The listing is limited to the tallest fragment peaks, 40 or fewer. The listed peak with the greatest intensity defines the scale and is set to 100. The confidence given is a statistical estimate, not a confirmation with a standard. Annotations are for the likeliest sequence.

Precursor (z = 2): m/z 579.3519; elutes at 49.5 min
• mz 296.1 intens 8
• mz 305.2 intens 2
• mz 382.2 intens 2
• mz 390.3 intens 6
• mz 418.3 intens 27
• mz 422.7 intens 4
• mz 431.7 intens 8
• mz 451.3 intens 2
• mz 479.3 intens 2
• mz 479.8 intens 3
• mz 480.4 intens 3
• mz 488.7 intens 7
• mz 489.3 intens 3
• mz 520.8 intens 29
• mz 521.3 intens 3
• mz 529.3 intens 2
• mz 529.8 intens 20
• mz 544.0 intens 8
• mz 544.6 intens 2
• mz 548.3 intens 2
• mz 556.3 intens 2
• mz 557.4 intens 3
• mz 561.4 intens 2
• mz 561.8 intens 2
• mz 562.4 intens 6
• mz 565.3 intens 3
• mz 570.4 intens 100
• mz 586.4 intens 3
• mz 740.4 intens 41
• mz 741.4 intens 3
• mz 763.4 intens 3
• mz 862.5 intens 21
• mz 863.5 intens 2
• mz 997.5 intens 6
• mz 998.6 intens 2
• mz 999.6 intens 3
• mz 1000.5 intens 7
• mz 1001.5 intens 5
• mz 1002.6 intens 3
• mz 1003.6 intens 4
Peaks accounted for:
740.4 y7
418.3 b1
586.4 b3
390.3 a1
570.4 prec-H2O^2
741.4 y7 13C
Sequence: [TMTpro]-IPAPAQTR
Confidence in the match: 80%
Neutral mass: 1156.689 Da

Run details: The biological source of the sample is Streptomyces formicae. Recorded for this sample: material: whole-cell biomass; medium: SFM agar; time: 5 days growth. Enzyme: trypsin. Spectra were acquired by CID fragmentation; the instrument was Orbitrap Eclipse. MS2 resolution: low (0.5 m/z tolerance).